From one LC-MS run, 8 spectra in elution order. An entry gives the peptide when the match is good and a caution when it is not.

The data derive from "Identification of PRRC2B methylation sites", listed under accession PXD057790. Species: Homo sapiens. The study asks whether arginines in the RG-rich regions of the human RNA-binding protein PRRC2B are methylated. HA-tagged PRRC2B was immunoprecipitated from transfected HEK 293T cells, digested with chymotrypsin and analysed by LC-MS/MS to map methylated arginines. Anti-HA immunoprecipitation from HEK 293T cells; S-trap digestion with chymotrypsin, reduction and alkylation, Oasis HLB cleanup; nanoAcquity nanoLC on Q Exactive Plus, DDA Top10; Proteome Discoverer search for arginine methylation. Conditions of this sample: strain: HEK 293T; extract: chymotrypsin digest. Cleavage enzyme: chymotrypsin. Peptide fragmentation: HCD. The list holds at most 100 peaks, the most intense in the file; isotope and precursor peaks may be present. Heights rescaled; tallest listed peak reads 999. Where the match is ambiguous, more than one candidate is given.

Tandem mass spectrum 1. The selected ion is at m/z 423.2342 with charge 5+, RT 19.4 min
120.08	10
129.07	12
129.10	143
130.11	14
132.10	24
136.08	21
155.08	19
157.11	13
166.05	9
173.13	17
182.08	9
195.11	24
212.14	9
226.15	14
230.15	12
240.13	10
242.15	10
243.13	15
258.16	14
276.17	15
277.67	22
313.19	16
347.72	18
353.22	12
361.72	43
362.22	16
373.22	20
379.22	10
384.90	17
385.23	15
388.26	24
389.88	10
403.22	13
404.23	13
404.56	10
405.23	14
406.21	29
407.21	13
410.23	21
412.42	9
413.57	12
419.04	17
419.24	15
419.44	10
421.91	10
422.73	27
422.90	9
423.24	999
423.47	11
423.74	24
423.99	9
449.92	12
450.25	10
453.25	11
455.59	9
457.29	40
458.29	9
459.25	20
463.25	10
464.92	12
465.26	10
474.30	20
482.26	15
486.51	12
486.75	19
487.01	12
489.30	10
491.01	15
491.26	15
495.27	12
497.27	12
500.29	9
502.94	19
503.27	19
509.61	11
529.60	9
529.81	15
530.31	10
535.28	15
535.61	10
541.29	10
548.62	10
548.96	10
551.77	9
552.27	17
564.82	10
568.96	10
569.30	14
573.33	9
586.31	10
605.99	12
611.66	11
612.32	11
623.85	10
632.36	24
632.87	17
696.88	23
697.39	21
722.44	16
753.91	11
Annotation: 361.72 -> b7++, 457.29 -> b4, 388.26 -> y3, 632.36 -> b12++, 132.10 -> y1, 696.88 -> b13++, 277.67 -> b5++, 474.30 -> b9++, 503.27 -> b14+++ isotope, 502.94 -> b14+++, 155.08 -> b2-H2O, 632.87 -> b12++ isotope, 722.44 -> b7, 362.22 -> b7++ isotope, 243.13 -> y2-NH3, 464.92 -> b13+++, 753.91 -> b14++, 489.30 -> y4, 586.31 -> y5-NH3, 465.26 -> b13+++ isotope, 623.85 -> b12-NH3++, 242.15 -> y2-H2O, 458.29 -> b4 isotope
Rank 1: ATRKPPAPKSTQENNTKQL via the M+3 peak
Confidence: moderate
Competing matches: ATRKPPAPKSTQENN(+0.98)TKQL via the M+2 peak - very low; ATRKPPAPKSTQEN(+0.98)NTKQL via the M+2 peak - very low
Either deamidation, or the instrument picked a heavier isotope.
From protein: Nucleolysin TIAR (TIAL1, Q01085)
Observed mass: 2111.135 Da (M+3 peak)

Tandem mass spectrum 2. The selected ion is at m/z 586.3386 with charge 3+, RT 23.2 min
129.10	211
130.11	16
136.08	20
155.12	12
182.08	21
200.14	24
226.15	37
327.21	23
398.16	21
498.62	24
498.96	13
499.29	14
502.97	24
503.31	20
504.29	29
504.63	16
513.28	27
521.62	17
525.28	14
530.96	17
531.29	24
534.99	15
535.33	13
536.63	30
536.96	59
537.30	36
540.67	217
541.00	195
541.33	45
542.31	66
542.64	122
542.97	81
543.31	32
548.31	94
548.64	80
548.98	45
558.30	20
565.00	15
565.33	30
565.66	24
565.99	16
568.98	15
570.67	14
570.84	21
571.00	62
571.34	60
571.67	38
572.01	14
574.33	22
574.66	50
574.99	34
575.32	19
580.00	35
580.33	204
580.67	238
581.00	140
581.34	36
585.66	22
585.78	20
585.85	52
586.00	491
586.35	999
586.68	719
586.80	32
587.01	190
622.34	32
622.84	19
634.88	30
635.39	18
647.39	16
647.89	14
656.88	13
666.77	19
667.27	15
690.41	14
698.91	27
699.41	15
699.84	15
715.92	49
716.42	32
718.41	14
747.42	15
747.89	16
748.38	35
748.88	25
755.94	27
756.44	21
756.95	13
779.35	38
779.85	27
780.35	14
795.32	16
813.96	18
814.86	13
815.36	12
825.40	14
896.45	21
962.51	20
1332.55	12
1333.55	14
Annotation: 586.00 -> precursor+++, 580.67 -> precursor-NH3+++ isotope, 580.33 -> precursor-NH3+++, 581.00 -> precursor-NH3+++ 2nd isotope, 581.34 -> precursor-NH3+++ 3rd isotope, 580.00 -> precursor-H2O+++, 634.88 -> b11++, 698.91 -> b12++, 755.94 -> b13++, 570.84 -> b10++, 756.44 -> b13++ isotope, 635.39 -> b11++ isotope, 699.41 -> b12++ isotope, 747.42 -> b13-NH3++, 690.41 -> b12-NH3++, 656.88 -> y11++
Rank 1: SSRIPPRFAKKQNNL via the M+1 peak
Confidence: high
Bonds covered: 5 of 14
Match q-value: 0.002
From protein: Protein PRRC2B (PRRC2B, Q5JSZ5)
Observed mass: 1755.994 Da (M+1 peak)
Residues whose order the peaks leave open: S1-I4, P5-K10, N14-L15

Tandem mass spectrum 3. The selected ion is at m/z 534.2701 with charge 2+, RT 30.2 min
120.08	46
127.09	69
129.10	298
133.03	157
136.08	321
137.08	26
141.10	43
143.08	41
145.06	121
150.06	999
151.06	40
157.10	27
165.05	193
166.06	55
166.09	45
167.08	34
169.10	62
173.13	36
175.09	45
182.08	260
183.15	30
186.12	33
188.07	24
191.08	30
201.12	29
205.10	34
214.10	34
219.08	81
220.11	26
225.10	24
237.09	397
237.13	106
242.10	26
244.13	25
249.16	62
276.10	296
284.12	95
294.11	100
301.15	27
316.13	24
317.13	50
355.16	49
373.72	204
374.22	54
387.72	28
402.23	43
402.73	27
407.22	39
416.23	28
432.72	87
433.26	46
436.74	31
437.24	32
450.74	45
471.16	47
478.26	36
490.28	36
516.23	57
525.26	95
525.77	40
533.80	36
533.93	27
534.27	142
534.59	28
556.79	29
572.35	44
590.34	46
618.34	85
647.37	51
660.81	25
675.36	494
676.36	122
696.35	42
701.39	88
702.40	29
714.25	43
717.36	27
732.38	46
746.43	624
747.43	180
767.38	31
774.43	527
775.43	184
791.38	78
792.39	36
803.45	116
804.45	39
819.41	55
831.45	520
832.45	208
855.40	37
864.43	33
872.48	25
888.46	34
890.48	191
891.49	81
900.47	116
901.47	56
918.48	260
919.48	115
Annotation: 150.06 -> y1, 746.43 -> a8, 774.43 -> b8, 831.45 -> b9, 675.36 -> b7, 237.09 -> y2, 136.08 -> imm. Y, 129.10 -> int. GV-CO, 276.10 -> y3-H2O, 918.48 -> b10, 832.45 -> b9 isotope, 890.48 -> a10, 775.43 -> b8 isotope, 747.43 -> a8 isotope, 534.27 -> precursor++, 676.36 -> b7 isotope, 145.06 -> int. GS, 900.47 -> b10-H2O, 803.45 -> a9, 919.48 -> b10 isotope, 294.11 -> y3, 525.26 -> precursor-H2O++, 618.34 -> b6, 891.49 -> a10 isotope, 219.08 -> y2-H2O, 791.38 -> y9, 249.16 -> a2, 901.47 -> b10-H2O isotope, 647.37 -> a7, 590.34 -> a6, 450.74 -> b10-H2O++, 151.06 -> y1 isotope, 525.77 -> precursor-H2O++ isotope, 407.22 -> b9-H2O++, 804.45 -> a9 isotope, 490.28 -> b4, 792.39 -> y9 isotope, 416.23 -> b9++, 387.72 -> b8++, 301.15 -> int. GVGS, 157.10 -> int. GV, 137.08 -> imm. Y isotope, 244.13 -> int. VGS
Rank 1: YLRGGAGVGSM
Confidence: very high
Bonds covered: 7 of 10
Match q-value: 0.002
From protein: Small ribosomal subunit protein eS19 (RPS19, P39019)
Observed mass: 1066.526 Da
Residues whose order the peaks leave open: Y1-L2, R3-G4, G5-A6

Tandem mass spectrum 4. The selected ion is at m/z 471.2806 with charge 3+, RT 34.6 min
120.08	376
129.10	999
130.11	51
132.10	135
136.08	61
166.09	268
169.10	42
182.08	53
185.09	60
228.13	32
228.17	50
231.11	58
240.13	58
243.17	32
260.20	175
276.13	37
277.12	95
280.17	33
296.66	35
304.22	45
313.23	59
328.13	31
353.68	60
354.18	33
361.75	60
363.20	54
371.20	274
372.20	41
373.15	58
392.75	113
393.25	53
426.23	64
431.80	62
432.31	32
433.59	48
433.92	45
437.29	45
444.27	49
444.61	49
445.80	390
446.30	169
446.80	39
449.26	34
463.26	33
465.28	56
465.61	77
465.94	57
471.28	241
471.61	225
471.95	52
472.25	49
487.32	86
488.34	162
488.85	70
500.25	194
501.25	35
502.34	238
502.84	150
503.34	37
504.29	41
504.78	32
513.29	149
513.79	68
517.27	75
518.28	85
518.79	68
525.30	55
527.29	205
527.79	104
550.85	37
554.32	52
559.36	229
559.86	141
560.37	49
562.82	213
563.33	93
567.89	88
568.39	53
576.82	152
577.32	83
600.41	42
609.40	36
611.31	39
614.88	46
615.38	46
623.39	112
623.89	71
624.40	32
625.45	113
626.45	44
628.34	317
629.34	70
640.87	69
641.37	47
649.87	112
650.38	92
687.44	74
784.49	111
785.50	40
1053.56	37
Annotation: 120.08 -> b2-NH3++, 628.34 -> b5, 371.20 -> b3, 471.28 -> precursor+++, 471.61 -> precursor+++ isotope, 527.29 -> b10++, 500.25 -> b4, 260.20 -> y2, 576.82 -> b11++, 132.10 -> y1, 392.75 -> y8++, 784.49 -> y8, 527.79 -> b10++ isotope, 487.32 -> y5, 518.28 -> b10-H2O++, 577.32 -> b11++ isotope, 465.61 -> precursor-NH3+++, 687.44 -> y7, 629.34 -> b5 isotope, 640.87 -> b12++, 518.79 -> b10-H2O++ isotope, 426.23 -> int. PSLGA, 465.94 -> precursor-NH3+++ isotope, 465.28 -> precursor-H2O+++, 525.30 -> int. PSLGAV, 363.20 -> b6++, 393.25 -> y8++ isotope, 471.95 -> precursor+++ 2nd isotope, 472.25 -> a4, 641.37 -> b12++ isotope, 372.20 -> b3 isotope, 785.50 -> y8 isotope, 611.31 -> b5-NH3, 1053.56 -> b10, 501.25 -> b4 isotope, 463.26 -> b8++, 243.17 -> y2-NH3, 228.13 -> int. GAV
Rank 1: RVDEKPSLGAVKL
Confidence: very high
Bonds covered: 8 of 12
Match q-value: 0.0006
From protein: Protein PRRC2B (PRRC2B, Q5JSZ5)
Observed mass: 1410.820 Da
Residues whose order the peaks leave open: R1-D3, S7-L8, G9-A10

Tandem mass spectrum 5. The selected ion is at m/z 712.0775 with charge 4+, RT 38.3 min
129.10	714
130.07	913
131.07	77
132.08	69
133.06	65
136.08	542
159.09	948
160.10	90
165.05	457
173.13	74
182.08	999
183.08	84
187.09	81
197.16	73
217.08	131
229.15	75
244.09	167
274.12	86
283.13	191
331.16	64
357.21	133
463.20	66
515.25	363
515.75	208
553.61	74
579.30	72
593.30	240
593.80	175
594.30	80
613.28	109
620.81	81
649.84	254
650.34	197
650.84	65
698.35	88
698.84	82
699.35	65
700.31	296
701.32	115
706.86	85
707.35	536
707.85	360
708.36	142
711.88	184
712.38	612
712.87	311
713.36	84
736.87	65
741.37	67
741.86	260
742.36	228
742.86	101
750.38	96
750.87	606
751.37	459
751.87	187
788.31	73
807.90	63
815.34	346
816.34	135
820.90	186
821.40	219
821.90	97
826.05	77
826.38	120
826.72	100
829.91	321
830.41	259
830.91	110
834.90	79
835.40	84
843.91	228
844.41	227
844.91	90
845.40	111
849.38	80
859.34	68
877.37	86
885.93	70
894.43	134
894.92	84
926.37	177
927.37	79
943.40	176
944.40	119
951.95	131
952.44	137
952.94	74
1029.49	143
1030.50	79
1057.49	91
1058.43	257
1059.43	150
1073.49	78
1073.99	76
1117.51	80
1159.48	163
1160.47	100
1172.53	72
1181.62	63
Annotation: 750.87 -> b14++, 136.08 -> imm. Y, 707.35 -> b13++, 751.37 -> b14++ isotope, 515.25 -> b9++, 707.85 -> b13++ isotope, 700.31 -> y6, 741.86 -> b14-H2O++, 649.84 -> b12++, 593.30 -> b11++, 742.36 -> b14-H2O++ isotope, 515.75 -> b9++ isotope, 650.34 -> b12++ isotope, 751.87 -> b14++ 2nd isotope, 593.80 -> b11++ isotope, 1029.49 -> b9, 708.36 -> b13++ 2nd isotope, 357.21 -> b3, 826.38 -> b23+++ isotope, 701.32 -> y6 isotope, 613.28 -> b6-NH3, 742.86 -> b14-H2O++ 2nd isotope, 826.72 -> b23+++ 2nd isotope, 698.35 -> b13-H2O++, 594.30 -> b11++ 2nd isotope, 1030.50 -> b9 isotope, 1073.49 -> b20++, 826.05 -> b23+++, 1073.99 -> b20++ isotope, 650.84 -> b12++ 2nd isotope, 331.16 -> int. DSK
Rank 1: KIDGSEQRDGVLDSVTDQDSKDSTYS
Confidence: high
Bonds covered: 8 of 25
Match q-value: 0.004
Observed mass: 2844.281 Da
Residues whose order the peaks leave open: K1-D3, G4-D9, G10-V11, V15-S20, K21-S23, T24-S26

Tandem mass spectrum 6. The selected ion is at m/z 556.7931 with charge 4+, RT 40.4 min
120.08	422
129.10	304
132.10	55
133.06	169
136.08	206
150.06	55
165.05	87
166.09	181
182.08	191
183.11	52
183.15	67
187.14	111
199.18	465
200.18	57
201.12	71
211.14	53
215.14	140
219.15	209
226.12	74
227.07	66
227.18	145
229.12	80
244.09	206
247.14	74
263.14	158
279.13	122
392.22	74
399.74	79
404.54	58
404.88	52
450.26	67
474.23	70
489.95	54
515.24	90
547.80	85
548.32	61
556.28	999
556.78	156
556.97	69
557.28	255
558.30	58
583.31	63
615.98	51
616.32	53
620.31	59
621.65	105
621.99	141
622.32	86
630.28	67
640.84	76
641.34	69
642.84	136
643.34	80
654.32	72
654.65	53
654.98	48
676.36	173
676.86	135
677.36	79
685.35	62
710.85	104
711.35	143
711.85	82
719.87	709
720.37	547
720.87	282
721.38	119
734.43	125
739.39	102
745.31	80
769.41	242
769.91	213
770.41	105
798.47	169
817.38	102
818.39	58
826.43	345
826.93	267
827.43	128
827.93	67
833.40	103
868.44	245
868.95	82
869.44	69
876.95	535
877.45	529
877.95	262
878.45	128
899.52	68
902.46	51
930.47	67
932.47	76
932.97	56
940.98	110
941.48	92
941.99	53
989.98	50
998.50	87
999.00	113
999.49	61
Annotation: 719.87 -> y12++, 720.37 -> y12++ isotope, 876.95 -> y15++, 877.45 -> y15++ isotope, 199.18 -> a2, 120.08 -> imm. F, 826.43 -> y14++, 720.87 -> y12++ 2nd isotope, 826.93 -> y14++ isotope, 877.95 -> y15++ 2nd isotope, 868.44 -> y15-NH3++, 769.41 -> y13++, 769.91 -> y13++ isotope, 244.09 -> int. DQ, 166.09 -> y1, 676.36 -> y11++, 227.18 -> b2, 676.86 -> y11++ isotope, 878.45 -> y15++ 3rd isotope, 827.43 -> y14++ 2nd isotope, 721.38 -> y12++ 3rd isotope, 999.00 -> y17++ isotope, 940.98 -> y16++, 770.41 -> y13++ 2nd isotope, 941.48 -> y16++ isotope, 998.50 -> y17++, 868.95 -> y15-NH3++ isotope, 229.12 -> int. LD, 677.36 -> y11++ 2nd isotope, 932.47 -> y16-NH3++, 640.84 -> y10++, 201.12 -> int. LD-CO, 641.34 -> y10++ isotope, 869.44 -> y15-NH3++ 2nd isotope, 827.93 -> y14++ 3rd isotope, 685.35 -> b6, 999.49 -> y17++ 2nd isotope, 200.18 -> a2 isotope, 932.97 -> y16-NH3++ isotope, 941.99 -> y16++ 2nd isotope, 989.98 -> y17-NH3++
Rank 1: ILDQTNVSAAAQRRKMC(+57.02)LF via the M+2 peak
Confidence: very high
Bonds covered: 9 of 18
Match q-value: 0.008
From protein: Heterogeneous nuclear ribonucleoprotein U (HNRNPU, Q00839)
Observed mass: 2223.143 Da (M+2 peak)
Residues whose order the peaks leave open: A10-L18

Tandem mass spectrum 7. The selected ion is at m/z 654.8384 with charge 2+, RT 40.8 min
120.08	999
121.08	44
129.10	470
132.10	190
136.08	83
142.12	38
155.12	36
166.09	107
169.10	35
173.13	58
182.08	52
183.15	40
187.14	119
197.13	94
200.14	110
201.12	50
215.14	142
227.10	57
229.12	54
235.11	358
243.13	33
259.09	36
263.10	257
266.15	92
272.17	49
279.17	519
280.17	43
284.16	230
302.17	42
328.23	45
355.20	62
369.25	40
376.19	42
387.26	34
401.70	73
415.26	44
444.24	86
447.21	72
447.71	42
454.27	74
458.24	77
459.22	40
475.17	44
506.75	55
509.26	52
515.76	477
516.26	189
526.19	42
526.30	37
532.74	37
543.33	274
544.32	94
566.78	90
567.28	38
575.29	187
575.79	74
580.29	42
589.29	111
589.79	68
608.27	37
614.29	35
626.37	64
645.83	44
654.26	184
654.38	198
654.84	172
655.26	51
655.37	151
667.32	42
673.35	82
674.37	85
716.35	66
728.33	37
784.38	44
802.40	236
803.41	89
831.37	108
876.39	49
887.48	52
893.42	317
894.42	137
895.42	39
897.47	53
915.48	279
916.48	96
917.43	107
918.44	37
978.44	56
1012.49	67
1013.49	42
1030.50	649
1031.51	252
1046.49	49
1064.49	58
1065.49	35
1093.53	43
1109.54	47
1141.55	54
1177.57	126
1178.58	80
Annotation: 120.08 -> imm. F, 1030.50 -> b9, 279.17 -> y2, 515.76 -> b9++, 235.11 -> int. DF-CO, 915.48 -> b8, 263.10 -> int. DF, 1031.51 -> b9 isotope, 802.40 -> b7, 132.10 -> y1, 516.26 -> b9++ isotope, 654.84 -> precursor++, 215.14 -> int. EI-CO, 1177.57 -> b10, 589.29 -> b10++, 200.14 -> b2, 916.48 -> b8 isotope, 803.41 -> b7 isotope, 673.35 -> b6, 1178.58 -> b10 isotope, 458.24 -> b8++, 401.70 -> b7++, 589.79 -> b10++ isotope, 1012.49 -> b9-H2O, 506.75 -> b9-H2O++, 229.12 -> int. ID, 897.47 -> b8-H2O, 887.48 -> a8, 201.12 -> int. ID-CO, 1109.54 -> y9, 328.23 -> b3, 121.08 -> imm. F isotope, 784.38 -> b7-H2O, 475.17 -> int. SEEE, 415.26 -> b4, 645.83 -> precursor-H2O++, 280.17 -> y2 isotope, 580.29 -> b10-H2O++, 1013.49 -> b9-H2O isotope, 376.19 -> y3-H2O, 526.30 -> b5-H2O, 259.09 -> int. EE, 243.13 -> int. EI
Rank 1: AKKSEEEIDFL
Confidence: very high
Bonds covered: 8 of 10
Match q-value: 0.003
From protein: Eukaryotic translation initiation factor 3 subunit L (EIF3L, Q9Y262)
Observed mass: 1307.662 Da
Residues whose order the peaks leave open: A1-K2

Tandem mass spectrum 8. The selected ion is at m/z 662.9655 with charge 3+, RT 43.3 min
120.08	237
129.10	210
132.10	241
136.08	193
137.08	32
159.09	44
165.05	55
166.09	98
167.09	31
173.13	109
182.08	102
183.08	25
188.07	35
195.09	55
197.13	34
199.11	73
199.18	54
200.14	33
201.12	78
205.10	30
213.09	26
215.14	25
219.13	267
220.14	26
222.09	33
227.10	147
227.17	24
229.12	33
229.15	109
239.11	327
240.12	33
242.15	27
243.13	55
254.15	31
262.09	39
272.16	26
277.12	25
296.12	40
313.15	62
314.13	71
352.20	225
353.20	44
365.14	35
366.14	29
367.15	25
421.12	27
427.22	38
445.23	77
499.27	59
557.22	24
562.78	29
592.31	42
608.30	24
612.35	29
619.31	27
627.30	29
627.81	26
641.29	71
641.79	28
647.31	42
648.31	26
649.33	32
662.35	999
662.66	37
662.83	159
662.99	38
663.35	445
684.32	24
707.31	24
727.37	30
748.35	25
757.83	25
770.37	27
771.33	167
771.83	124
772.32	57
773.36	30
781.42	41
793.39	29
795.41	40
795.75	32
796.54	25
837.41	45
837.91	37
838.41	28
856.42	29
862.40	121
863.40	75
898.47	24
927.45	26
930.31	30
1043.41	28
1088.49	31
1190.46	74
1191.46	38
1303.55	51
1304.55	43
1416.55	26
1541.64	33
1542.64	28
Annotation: 239.11 -> b2, 219.13 -> y2, 132.10 -> y1, 120.08 -> imm. F, 352.20 -> b3, 771.33 -> b13++, 771.83 -> b13++ isotope, 201.12 -> y2-H2O, 445.23 -> y4, 314.13 -> int. PES, 641.29 -> b11++, 499.27 -> b4, 353.20 -> b3 isotope, 296.12 -> int. PES-H2O, 427.22 -> y4-H2O, 240.12 -> b2 isotope, 1541.64 -> b13, 727.37 -> b6, 612.35 -> b5, 856.42 -> b7, 641.79 -> b11++ isotope, 1542.64 -> b13 isotope, 421.12 -> int. C(+57.02)ME, 220.14 -> y2 isotope, 927.45 -> b8
Rank 1: THIFIDEAGHC(+57.02)MEPESL via the M+1 peak
Confidence: very high
Bonds covered: 11 of 16
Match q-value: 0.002
From protein: Helicase MOV-10 (MOV10, Q9HCE1)
Observed mass: 1985.875 Da (M+1 peak)
Residues whose order the peaks leave open: T1-H2, G9-C11, M12-E13, P14-E15